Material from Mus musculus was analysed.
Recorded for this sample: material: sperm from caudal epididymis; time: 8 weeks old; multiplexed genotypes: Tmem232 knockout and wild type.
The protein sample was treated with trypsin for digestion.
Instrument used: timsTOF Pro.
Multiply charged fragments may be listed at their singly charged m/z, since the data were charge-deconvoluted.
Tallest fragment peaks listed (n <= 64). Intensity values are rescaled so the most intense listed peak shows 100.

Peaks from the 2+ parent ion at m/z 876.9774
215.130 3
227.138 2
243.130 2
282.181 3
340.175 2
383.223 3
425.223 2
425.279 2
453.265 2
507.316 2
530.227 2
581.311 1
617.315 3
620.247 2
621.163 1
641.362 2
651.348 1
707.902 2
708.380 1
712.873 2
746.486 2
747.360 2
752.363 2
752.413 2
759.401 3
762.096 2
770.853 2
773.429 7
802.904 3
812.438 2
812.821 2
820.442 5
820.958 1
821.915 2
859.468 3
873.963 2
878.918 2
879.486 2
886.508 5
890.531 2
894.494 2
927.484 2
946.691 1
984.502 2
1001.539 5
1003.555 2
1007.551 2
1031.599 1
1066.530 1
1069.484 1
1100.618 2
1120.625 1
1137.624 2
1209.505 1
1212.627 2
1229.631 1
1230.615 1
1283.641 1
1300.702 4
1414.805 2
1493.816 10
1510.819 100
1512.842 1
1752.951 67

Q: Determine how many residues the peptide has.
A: 16 residues long.

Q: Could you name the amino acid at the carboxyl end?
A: K (lysine).

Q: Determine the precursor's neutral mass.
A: 1751.940 Da, found by subtracting 1.00728 from the m/z and multiplying the difference by 2.

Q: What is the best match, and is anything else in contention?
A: LEPLAEVDLRPQSSAK
Posterior probability: 99%

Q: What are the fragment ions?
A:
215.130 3 unassigned
227.138 2 unassigned
243.130 2 b2
282.181 3 internal PLA
340.175 2 unassigned
383.223 3 unassigned
425.223 2 unassigned
425.279 2 unassigned
453.265 2 b4
507.316 2 unassigned
530.227 2 unassigned
581.311 1 unassigned
617.315 3 y6
620.247 2 unassigned
621.163 1 unassigned
641.362 2 unassigned
651.348 1 unassigned
707.902 2 unassigned
708.380 1 unassigned
712.873 2 unassigned
746.486 2 unassigned
747.360 2 unassigned
752.363 2 unassigned
752.413 2 b7
759.401 3 b14-H2O 2+
762.096 2 unassigned
770.853 2 unassigned
773.429 7 y7
802.904 3 unassigned
812.438 2 unassigned
812.821 2 unassigned
820.442 5 y15 2+
820.958 1 unassigned
821.915 2 unassigned
859.468 3 unassigned
873.963 2 unassigned
878.918 2 unassigned
879.486 2 unassigned
886.508 5 y8
890.531 2 unassigned
894.494 2 unassigned
927.484 2 unassigned
946.691 1 unassigned
984.502 2 y9-NH3
1001.539 5 y9
1003.555 2 unassigned
1007.551 2 unassigned
1031.599 1 unassigned
1066.530 1 unassigned
1069.484 1 unassigned
1100.618 2 y10
1120.625 1 unassigned
1137.624 2 unassigned
1209.505 1 unassigned
1212.627 2 y11-NH3
1229.631 1 y11
1230.615 1 unassigned
1283.641 1 y12-NH3
1300.702 4 y12
1414.805 2 unassigned
1493.816 10 y14-NH3
1510.819 100 y14
1512.842 1 unassigned
1752.951 67 parent

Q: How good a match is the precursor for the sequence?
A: By calculation the m/z is 876.9782, which means an error of -0.9 ppm.

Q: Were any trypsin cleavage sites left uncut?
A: Zero.